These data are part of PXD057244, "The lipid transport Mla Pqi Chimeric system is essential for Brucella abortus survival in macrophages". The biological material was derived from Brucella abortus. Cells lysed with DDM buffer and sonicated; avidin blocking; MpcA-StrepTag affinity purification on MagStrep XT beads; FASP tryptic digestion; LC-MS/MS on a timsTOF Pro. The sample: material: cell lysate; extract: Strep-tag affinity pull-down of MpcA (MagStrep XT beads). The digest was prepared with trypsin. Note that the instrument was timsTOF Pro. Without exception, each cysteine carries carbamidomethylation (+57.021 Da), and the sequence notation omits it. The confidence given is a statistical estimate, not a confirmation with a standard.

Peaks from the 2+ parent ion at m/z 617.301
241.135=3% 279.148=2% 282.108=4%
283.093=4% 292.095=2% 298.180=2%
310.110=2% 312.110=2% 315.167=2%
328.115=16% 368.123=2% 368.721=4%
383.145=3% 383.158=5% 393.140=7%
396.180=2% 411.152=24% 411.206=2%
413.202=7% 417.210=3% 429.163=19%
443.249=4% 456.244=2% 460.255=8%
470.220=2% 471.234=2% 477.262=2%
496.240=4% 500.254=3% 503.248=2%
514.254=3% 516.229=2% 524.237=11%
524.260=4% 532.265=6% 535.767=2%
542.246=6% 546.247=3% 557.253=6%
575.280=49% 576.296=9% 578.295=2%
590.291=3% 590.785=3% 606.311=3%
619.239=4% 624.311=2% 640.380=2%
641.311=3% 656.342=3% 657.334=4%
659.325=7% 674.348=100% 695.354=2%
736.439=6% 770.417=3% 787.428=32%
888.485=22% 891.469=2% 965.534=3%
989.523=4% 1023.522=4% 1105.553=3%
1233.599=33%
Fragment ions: 460.255 (y_5), 575.280 (y_6), 674.348 (y_7), 787.428 (y_8), 888.485 (y_9), 989.523 (y_10), 659.325 (b_6), 315.167 (y_3-NH3), 656.342 (y_7-H2O), 770.417 (y_8-NH3), 328.115 (b_3-H2O), 429.163 (b_4-H2O), 542.246 (b_5-H2O), 641.311 (b_6-H2O), 1233.599 (p)
Leading candidate: EN[+0.9840]TTIVDGAGQK
Posterior probability: 98%
Modified residues: deamidation on N2; Intensity explained: 62%; Bond coverage: 6 of 11; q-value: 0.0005; Observed mass: 1232.587 Da